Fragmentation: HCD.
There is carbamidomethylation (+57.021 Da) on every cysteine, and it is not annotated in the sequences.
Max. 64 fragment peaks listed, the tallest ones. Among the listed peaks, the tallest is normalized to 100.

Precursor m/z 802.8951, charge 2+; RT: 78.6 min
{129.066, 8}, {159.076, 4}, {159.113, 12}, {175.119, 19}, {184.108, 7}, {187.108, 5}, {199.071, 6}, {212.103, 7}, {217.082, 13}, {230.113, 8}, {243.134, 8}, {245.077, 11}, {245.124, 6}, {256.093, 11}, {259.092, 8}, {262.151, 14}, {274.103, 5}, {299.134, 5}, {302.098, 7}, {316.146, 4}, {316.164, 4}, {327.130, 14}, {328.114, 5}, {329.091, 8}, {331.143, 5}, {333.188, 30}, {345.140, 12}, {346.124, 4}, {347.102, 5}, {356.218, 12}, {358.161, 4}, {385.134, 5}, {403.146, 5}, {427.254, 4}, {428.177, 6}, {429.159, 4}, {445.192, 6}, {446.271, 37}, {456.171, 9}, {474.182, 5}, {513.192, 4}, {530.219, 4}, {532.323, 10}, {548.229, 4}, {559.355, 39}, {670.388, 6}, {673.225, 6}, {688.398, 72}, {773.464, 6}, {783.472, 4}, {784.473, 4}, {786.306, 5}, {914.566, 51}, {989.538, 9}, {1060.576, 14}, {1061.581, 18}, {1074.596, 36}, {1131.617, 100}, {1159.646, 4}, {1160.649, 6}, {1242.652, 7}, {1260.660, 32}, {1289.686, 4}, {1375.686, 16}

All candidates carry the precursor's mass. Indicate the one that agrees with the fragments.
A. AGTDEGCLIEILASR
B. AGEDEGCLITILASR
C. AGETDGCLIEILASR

Option A, AGTDEGCLIEILASR. Count the b and y ions that match: 15 for A, 6 for B and 11 for C.

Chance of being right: 90%
Assigned peaks:
  175.119 y1
  262.151 y2
  333.188 y3
  446.271 y4
  559.355 y5
  688.398 y6
  914.566 y8
  1074.596 y9
  1131.617 y10
  1260.660 y11
  1375.686 y12
  129.066 b2
  230.113 b3
  345.140 b4
  474.182 b5
  245.124 y2-NH3
  316.164 y3-NH3
  670.388 y6-H2O
  783.472 y7-H2O
  1242.652 y11-H2O
  212.103 b3-H2O
  327.130 b4-H2O
  456.171 b5-H2O
  513.192 b6-H2O
  673.225 b7-H2O
  786.306 b8-H2O
  159.076 int(GT)
  199.071 int(TD-H2O)
  217.082 int(TD)
  243.134 int(IE)
  245.077 int(DE)
  256.093 int(GTD-H2O)
  274.103 int(GTD)
  302.098 int(DEG)
  328.114 int(TDE-H2O)
  329.091 int(EGC-H2O)
  331.143 int(GCL)
  346.124 int(TDE)
  347.102 int(EGC)
  356.218 int(LIE)
  403.146 int(GTDE)
  427.254 int(EILA)